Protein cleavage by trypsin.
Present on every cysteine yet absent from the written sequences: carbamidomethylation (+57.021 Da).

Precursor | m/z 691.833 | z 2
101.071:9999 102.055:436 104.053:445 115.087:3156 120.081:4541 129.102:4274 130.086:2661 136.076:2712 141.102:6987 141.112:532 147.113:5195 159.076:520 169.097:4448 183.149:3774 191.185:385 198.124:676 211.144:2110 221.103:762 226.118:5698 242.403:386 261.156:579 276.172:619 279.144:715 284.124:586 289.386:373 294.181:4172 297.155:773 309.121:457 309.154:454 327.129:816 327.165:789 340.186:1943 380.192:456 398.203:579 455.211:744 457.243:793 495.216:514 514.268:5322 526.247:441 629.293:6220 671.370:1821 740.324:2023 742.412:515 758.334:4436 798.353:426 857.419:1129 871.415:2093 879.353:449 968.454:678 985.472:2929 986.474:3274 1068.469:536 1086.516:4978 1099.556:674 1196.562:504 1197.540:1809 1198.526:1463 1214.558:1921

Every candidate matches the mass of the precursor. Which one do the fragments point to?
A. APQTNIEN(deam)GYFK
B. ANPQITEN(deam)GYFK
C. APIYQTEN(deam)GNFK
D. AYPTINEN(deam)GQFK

Answer: A, APQTNIEN(deam)GYFK. b and y ions that find a matching peak: 13 for A, 6 for B, 4 for C and 3 for D.

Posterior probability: 0.99
Interpreted peaks:
* 101.071 = imm(Q)
* 141.102 = a2
* 629.293 = y5
* 226.118 = int PQ
* 514.268 = y4
* 147.113 = y1
* 1086.516 = y9
* 120.081 = imm(F)
* 169.097 = b2
* 758.334 = y6
* 129.102 = y1-H2O
* 294.181 = y2
* 986.474 = y8 isotope
* 985.472 = y8
* 136.076 = imm(Y)
* 130.086 = y1-NH3
* 871.415 = y7
* 740.324 = y6-H2O
* 1214.558 = y10
* 1197.540 = y10-NH3
* 457.243 = y3
* 327.165 = int PQT
* 297.155 = b3
* 279.144 = b3-H2O
* 198.124 = int PQ-CO
* 276.172 = y2-H2O
* 398.203 = b4
* 495.216 = b5-NH3
* 1196.562 = y10-H2O
* 380.192 = b4-H2O
* 309.154 = int PQT-H2O
* 102.055 = imm(E)